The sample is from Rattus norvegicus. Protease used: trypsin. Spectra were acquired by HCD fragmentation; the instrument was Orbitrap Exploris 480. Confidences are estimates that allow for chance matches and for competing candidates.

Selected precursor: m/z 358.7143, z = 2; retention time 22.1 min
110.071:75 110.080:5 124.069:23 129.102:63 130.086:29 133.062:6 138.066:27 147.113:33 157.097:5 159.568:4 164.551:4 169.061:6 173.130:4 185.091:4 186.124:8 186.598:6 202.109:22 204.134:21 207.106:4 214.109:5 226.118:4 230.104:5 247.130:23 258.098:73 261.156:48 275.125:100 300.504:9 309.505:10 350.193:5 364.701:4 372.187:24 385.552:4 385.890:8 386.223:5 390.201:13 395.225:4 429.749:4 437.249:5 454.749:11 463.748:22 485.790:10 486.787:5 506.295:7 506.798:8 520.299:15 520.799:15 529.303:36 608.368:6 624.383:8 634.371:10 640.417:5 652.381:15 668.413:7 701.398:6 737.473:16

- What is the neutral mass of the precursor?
  715.414 Da; that is (m/z − 1.00728) times 2.

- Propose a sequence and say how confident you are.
  KGGRGGGK
Chance of being right: 95%
Close rivals: none in contention

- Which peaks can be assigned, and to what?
  147.113: y1
204.134: y2
261.156: y3
186.124: b2
129.102: y1-H2O
130.086: y1-NH3
226.118: b3-NH3
350.193: precursor-NH3^2

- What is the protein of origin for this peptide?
  LRRGT00202 (rCG_65905, Q6QI07), residues 112 to 119; it is shared, with other genes numbering 1.

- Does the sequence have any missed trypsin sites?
  Missed cleavage count: 2; located after K1 and R4.

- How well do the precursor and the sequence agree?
  Theoretical m/z = 358.7117, thus error = +7.1 ppm.

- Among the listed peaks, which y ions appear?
  y1, y2 and y3.